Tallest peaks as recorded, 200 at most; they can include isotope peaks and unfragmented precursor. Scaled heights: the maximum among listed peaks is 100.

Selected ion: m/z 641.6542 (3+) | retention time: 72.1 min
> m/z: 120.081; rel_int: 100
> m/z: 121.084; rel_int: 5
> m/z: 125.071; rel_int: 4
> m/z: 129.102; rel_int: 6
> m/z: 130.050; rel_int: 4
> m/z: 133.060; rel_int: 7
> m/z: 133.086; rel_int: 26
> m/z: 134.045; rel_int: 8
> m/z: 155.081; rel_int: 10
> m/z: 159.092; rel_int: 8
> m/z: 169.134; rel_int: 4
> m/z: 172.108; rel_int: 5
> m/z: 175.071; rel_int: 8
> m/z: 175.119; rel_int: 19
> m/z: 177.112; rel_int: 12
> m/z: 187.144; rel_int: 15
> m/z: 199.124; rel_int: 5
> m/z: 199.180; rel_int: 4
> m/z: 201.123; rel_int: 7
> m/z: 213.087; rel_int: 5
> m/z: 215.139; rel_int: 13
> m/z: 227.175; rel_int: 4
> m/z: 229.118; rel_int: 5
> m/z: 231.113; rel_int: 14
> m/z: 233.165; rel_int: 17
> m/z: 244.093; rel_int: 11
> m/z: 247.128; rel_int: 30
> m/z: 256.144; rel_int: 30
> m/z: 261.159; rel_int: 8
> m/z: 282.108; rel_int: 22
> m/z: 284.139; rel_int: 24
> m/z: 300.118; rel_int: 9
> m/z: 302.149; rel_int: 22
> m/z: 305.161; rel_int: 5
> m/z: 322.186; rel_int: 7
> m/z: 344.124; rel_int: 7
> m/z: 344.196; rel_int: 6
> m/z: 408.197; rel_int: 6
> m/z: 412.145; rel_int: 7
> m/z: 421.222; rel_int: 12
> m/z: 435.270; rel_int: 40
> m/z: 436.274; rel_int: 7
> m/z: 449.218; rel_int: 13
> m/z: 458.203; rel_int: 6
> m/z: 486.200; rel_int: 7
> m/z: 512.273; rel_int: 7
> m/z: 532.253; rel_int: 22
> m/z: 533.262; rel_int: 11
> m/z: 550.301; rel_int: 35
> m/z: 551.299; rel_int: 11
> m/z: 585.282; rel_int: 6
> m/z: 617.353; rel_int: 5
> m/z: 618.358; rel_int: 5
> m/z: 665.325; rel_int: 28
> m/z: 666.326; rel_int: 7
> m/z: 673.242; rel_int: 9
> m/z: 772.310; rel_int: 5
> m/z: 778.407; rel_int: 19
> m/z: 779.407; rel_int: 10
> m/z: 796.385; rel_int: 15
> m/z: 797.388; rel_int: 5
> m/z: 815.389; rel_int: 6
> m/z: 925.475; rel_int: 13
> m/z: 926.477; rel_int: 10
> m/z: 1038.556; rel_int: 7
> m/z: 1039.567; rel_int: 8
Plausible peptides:
* DQEGQDVLLFIDN[Deamidated]IFR (confidence 99%)
Mods: deamidation on N13
Elemental formula: C86H131N21O29
Explained intensity: 49%
Backbone bonds with an ion: 11 of 15
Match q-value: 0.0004
Species: Mus musculus
Order not shown by the fragments: D1-Q2, E3-D6
Peak labels: y1 175.119, y2 322.186, y3 435.270, y4 550.301, y5 665.325, y6 778.407, y7 925.475, y8 1038.556, b2 244.093, b6 673.242, b7 772.310, y2-NH3 305.161, y10-NH3++ 617.353, b4-H2O 412.145, internal LL-CO 199.180, internal ID-CO 201.123, internal LL 227.175, internal ID 229.118, internal LF-CO 233.165, internal LF 261.159, F immonium 120.081, F immonium iso1 121.084, y3 iso1 436.274, y4 iso1 551.299, y5 iso1 666.326, y6 iso1 779.407, y7 iso1 926.477, y8 iso1 1039.567

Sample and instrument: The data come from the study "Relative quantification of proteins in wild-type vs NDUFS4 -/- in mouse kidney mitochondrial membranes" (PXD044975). Organism of origin: Mus musculus. Sample details: material: kidney mitochondrial membranes; genotype: wild type; health: healthy; time: age 4-5 weeks. Digestion enzyme: trypsin. Instrument and fragmentation method: Q Exactive HF, HCD.